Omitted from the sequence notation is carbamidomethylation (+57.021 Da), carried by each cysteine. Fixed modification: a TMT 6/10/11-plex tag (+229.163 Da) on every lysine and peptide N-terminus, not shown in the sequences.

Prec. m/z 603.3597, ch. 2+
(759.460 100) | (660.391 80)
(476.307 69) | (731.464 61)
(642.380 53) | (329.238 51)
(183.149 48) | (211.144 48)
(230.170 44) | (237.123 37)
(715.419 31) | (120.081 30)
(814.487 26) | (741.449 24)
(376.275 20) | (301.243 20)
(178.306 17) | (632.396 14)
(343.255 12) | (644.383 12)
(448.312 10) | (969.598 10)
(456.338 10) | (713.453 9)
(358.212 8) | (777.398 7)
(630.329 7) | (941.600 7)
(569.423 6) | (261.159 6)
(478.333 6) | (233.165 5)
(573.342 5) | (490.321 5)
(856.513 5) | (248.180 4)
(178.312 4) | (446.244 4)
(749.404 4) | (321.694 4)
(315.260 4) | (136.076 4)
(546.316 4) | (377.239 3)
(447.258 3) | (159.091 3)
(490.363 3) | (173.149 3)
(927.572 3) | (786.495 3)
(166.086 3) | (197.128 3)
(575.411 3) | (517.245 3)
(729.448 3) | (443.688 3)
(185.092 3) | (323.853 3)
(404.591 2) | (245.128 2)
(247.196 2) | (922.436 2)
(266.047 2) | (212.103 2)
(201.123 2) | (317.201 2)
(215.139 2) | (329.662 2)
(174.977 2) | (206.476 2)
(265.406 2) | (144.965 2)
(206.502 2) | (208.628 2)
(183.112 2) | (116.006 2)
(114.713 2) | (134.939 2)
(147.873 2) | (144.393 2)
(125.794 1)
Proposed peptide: VFPSVPLFA
Reliability: 98%
Molecular formula: C58[13C]4H93N10[15N]O13
Mass error: -0.9 ppm
Explained intensity: 72%
Bonds covered: 6 of 8
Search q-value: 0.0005
Observed mass: 1204.705 Da
Cleavage: one end was not made by the enzyme
Order not shown by the fragments: P3-S4, F8-A9
Peaks accounted for: 120.081 [imm(F)] | 183.149 [int PL-28] | 185.092 [int PS] | 197.128 [int VP] | 211.144 [int PL] | 230.170 [intact tag] | 233.165 [int LF-28] | 237.123 [y2] | 245.128 [int FP] | 261.159 [int LF] | 301.243 [a1] | 329.238 [b1] | 358.212 [int PLF] | 447.258 [y4] | 448.312 [a2] | 476.307 [b2] | 632.396 [a4] | 642.380 [b4-18] | 660.391 [b4] | 731.464 [a5] | 741.449 [b5-18] | 759.460 [b5] | 856.513 [b6] | 941.600 [a7] | 969.598 [b7]

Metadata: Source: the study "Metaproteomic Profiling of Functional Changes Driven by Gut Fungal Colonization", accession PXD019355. Sample source (organism): Mus musculus. Jejunal tissue lysed by bead-beating, trypsin digested, TMT 6-plex labelled, C18 nanoLC 120 min gradient, Orbitrap Fusion Lumos with MS2 and MS3 (SPS) acquisition. Sample conditions: material: jejunal tissue. Proteolysis was carried out with trypsin. The fragmentation method was HCD, and the measurements were made on Orbitrap Fusion Lumos.